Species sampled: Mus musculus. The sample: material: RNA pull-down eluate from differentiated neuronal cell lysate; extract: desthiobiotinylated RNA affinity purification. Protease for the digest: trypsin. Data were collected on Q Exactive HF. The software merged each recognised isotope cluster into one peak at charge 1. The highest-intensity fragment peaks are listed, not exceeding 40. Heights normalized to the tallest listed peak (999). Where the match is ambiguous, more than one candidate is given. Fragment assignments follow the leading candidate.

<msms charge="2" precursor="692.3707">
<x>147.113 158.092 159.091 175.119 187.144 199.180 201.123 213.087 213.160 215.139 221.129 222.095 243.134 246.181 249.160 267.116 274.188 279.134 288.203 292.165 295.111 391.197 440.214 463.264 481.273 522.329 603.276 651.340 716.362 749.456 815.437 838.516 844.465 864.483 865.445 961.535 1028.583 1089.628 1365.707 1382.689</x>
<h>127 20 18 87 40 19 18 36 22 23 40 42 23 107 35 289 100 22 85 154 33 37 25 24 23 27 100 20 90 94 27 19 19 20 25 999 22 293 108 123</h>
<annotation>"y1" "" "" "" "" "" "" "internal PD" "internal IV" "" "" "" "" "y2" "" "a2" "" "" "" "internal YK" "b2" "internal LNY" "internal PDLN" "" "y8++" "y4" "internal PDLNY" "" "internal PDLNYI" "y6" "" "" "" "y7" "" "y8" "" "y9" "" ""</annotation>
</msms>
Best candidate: MYKPDLNYIVK - 99%
Modified residues: none
Monoisotopic mass: 1382.7268 Da
Share of listed intensity explained: 72%
Backbone bonds with an ion: 7 of 10
Protein: Collagen alpha-5(VI) chain (Col6a5, A6H584)
Location: 2174-2184
Taxon: Mus musculus
Residues whose order the peaks leave open: M1-Y2, L6-N7, Y8-I9